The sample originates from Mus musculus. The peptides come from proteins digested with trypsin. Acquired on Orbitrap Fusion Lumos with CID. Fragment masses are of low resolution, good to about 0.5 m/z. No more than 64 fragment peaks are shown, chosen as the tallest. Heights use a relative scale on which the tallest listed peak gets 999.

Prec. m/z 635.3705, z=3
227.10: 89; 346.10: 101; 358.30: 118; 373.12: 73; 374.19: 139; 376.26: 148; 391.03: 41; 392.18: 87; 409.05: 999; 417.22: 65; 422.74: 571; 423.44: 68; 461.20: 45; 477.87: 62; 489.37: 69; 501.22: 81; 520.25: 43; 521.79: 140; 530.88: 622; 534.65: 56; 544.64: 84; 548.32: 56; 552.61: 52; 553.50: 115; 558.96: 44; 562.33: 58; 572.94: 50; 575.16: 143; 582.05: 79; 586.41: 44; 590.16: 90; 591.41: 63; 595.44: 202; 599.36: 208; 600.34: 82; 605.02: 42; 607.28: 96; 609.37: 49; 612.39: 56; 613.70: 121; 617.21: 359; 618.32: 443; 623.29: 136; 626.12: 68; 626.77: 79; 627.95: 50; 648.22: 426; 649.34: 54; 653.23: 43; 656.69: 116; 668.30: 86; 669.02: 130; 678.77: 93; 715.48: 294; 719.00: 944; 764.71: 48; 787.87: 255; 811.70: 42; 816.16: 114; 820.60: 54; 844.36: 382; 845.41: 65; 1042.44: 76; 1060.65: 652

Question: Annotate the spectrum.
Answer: y4++ or y1-H2O = 358.30 | y1 = 376.26 | y5++ = 409.05 | b6++ = 422.74 | y2 = 489.37 | b3 = 501.22 | y7-H2O++ = 521.79 | y7++ = 530.88 | b8++ = 544.64 | b9-H2O++ = 586.41 | b9++ = 595.44 | y3 = 618.32 | b4 = 648.22 | b4 isotope = 649.34 | y4 = 715.48 | b6 = 844.36 | b6 isotope = 845.41 | y7 = 1060.65

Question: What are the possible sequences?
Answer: (+229.16)-LSAM(+15.99)PVPFTPELK(+229.16), probability 99%

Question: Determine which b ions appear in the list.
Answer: b3, b4, b6, b8 and b9.

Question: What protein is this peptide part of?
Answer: High mobility group nucleosome-binding domain-containing protein 5 (Hmgn5, Q9JL35), residues 21 to 33.